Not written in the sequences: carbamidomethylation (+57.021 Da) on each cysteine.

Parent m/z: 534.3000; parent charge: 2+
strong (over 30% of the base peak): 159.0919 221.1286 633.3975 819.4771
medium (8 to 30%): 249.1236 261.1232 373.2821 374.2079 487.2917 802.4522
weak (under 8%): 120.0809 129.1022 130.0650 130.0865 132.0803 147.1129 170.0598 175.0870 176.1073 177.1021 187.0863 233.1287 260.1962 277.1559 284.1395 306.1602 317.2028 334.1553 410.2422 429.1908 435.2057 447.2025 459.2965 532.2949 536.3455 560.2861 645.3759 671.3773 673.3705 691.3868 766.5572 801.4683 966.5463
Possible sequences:
  TFWPYLLK	very high
Theoretical neutral mass: 1066.5852 Da
Error: +0.3 ppm
Backbone bonds with an ion: 7 of 7
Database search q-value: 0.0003
Observed mass: 1066.585 Da
Order not fixed by the main ion series: none
Peak annotations: 147.1129 y1, 260.1962 y2, 373.2821 y3, 536.3455 y4, 633.3975 y5, 317.2028 y5++, 819.4771 y6, 410.2422 y6++, 966.5463 y7, 249.1236 b2, 435.2057 b3, 129.1022 y1-H2O, 130.0865 y1-NH3, 802.4522 y6-NH3, 221.1286 a2, 233.1287 int(PY-CO), 261.1232 int(PY), 277.1559 int(YL), 284.1395 int(WP), 306.1602 int(FW-CO), 334.1553 int(FW), 374.2079 int(PYL), 447.2025 int(WPY), 487.2917 int(PYLL), 560.2861 int(WPYL), 120.0809 F immonium, 159.0919 W immonium

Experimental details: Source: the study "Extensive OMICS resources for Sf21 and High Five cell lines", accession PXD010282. Species listed for the study: Spodoptera frugiperda and Trichoplusia ni. Recorded for this sample: strain: High Five; material: cells; extract: tryptic peptides, high pH reversed-phase prefractionated; method: MaxQuant Andromeda peak list, HCD FTMS. For digestion, trypsin was used. Fragment m/z values are singly charged equivalents where a charge could be assigned, and as recorded otherwise.